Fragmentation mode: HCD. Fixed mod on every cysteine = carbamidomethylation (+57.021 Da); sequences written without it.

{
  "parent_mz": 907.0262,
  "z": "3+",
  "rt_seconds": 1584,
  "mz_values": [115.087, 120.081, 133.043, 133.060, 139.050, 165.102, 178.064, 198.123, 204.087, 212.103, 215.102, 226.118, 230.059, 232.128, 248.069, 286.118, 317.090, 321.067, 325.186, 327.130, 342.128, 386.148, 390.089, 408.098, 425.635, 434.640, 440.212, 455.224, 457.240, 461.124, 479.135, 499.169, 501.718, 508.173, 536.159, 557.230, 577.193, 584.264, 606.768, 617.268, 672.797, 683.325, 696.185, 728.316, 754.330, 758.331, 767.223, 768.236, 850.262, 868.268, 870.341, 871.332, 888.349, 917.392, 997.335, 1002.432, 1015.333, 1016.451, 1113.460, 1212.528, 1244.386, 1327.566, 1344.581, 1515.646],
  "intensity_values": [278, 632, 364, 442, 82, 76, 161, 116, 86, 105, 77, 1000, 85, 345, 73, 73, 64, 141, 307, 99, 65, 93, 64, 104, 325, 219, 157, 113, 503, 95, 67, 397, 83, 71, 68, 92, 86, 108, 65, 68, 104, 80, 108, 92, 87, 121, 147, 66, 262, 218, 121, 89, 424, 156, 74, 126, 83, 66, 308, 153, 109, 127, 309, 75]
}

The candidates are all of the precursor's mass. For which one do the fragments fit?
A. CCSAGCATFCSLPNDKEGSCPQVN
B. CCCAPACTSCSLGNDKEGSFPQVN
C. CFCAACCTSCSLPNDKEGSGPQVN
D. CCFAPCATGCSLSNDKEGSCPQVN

CCSAGCATFCSLPNDKEGSCPQVN, choice A. The counts of b and y ions that match are 14 for A, 4 for B, 3 for C and 5 for D.

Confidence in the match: firm
Explained peaks:
* 226.12 = int(PQ)
* 120.08 = immonium F
* 457.24 = y4
* 133.06 = y1
* 133.04 = a1
* 232.13 = y2
* 1344.58 = y12
* 325.19 = int(LPN)
* 850.26 = b8-H2O
* 868.27 = b8
* 440.21 = y4-NH3
* 917.39 = y16-H2O^2+
* 767.22 = b7
* 321.07 = b2
* 1327.57 = y12-NH3
* 198.12 = int(PQ-CO)
* 455.22 = int(PNDK)
* 1244.39 = b11-H2O
* 584.26 = int(PNDKE)
* 696.19 = b6
* 212.10 = int(PN)
* 408.10 = b3
* 672.80 = y12^2+
* 327.13 = int(PND)
* 461.12 = b4-H2O
* 386.15 = int(CPQ)
* 230.06 = int(CS-H2O)
* 1015.33 = b9
* 215.10 = y2-NH3
* 997.34 = b9-H2O
* 248.07 = int(CS)
* 536.16 = b5
* 617.27 = y5
* 479.14 = b4
* 390.09 = b3-H2O